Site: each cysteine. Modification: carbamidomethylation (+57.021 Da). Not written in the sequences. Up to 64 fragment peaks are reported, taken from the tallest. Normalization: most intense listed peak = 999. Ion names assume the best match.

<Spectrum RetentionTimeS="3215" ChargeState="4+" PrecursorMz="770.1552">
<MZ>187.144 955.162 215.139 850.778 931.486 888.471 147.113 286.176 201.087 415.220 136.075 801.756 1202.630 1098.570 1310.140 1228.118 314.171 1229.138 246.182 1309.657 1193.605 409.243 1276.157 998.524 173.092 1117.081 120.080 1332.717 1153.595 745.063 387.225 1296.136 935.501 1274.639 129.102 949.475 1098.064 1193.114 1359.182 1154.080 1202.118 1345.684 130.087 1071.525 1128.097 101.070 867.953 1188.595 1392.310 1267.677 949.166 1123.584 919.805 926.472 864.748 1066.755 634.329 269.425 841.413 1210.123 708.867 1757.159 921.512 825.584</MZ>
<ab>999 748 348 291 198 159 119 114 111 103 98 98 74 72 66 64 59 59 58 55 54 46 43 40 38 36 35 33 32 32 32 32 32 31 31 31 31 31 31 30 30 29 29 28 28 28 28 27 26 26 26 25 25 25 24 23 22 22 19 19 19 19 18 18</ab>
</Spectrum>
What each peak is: 187.144 [a2], 955.162 [y24+++], 215.139 [b2], 850.778 [y21+++], 931.486 [y23+++], 888.471 [y22+++], 147.113 [y1], 286.176 [b3], 201.087 [internal AE], 415.220 [b4], 136.075 [imm Y], 801.756 [y20+++], 1202.630 [y20++ 13C], 314.171 [internal IAE], 246.182 [y2], 1193.605 [y20-NH3++], 409.243 [y3], 173.092 [internal AE-CO], 120.080 [imm F], 387.225 [a4], 129.102 [y1-H2O], 1193.114 [y20-H2O++], 1202.118 [y20++], 130.087 [y1-NH3], 921.512 [b16-H2O++]
Hits:
- TIAEIFGNPNYLRLRTYLSEGPYYVK - 0.90
Theoretical neutral mass: 3076.6022 Da | Protein match: 26S proteasome non-ATPase regulatory subunit 5 (PSMD5, Q16401) | Residues: 468-493 | Taxon: Homo sapiens | Neutral mass: 3076.592 Da

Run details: Species of origin: Homo sapiens. The digest was prepared with trypsin. The data were collected using HCD fragmentation.